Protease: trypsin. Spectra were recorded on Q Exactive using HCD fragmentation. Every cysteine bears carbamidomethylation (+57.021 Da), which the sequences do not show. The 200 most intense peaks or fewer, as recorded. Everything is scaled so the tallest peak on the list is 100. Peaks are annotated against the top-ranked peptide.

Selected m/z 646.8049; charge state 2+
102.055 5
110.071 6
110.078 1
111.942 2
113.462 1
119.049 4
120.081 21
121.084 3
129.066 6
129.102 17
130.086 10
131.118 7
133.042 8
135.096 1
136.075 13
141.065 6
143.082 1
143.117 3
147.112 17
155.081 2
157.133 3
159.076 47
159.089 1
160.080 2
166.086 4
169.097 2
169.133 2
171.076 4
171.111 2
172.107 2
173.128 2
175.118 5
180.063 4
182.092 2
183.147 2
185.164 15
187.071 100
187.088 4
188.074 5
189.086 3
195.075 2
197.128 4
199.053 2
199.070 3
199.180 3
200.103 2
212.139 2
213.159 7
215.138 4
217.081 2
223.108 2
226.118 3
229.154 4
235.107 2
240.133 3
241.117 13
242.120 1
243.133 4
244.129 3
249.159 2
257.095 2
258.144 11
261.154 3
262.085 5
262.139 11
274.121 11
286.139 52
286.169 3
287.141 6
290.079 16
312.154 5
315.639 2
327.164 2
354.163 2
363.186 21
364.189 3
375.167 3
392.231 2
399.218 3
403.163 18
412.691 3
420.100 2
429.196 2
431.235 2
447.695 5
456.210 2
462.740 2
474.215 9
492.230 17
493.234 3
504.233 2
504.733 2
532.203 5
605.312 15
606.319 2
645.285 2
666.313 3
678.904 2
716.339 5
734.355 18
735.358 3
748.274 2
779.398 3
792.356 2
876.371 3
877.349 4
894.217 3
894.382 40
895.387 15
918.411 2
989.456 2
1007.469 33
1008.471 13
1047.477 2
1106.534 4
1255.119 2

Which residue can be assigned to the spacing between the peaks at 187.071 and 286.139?
The interval measures 99.068 and matches valine (V), residue mass 99.068.

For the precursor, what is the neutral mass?
1291.595 Da. Working: subtract the proton mass 1.00728 from the m/z, then multiply by 2.

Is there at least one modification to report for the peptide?
No, nothing to report.

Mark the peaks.
immonium E = 102.055; y1-18 = 129.102; y1-17 = 130.086; immonium C(cam) = 133.042; int. AV-28 = 143.117; y1 = 147.112; a2 = 159.076; a2 13C = 160.080; int. AV = 171.111; int. VL-28 = 185.164; b2 = 187.071; b2 13C = 188.074; int. TD-28 = 189.086; int. TD-18 = 199.070; int. VL = 213.159; int. EI-28 = 215.138; int. TD = 217.081; int. EI = 243.133; y2-18 = 244.129; a3 = 258.144; int. CE-28 = 262.085; y2 = 262.139; int. LC = 274.121; b3 = 286.139; b3 13C = 287.141; int. CE = 290.079; y3 = 363.186; y3 13C = 364.189; b4 = 399.218; int. LCE = 403.163; y7^2 = 447.695; y4-18 = 474.215; y4 = 492.230; y4 13C = 493.234; y8^2 = 504.233; y8^2 13C = 504.733; int. CEIE = 532.203; y5 = 605.312; y5 13C = 606.319; y6-18 = 716.339; y6 = 734.355; y6 13C = 735.358; y7-18 = 876.371; y7-17 = 877.349; y7 = 894.382; y7 13C = 895.387; y8-18 = 989.456; y8 = 1007.469; y8 13C = 1008.471; y9 = 1106.534

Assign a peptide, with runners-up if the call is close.
DAVLCEIETDK
Est. probability: 0.99

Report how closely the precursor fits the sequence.
Against the calculated m/z of 646.8056, the error is -1.0 ppm.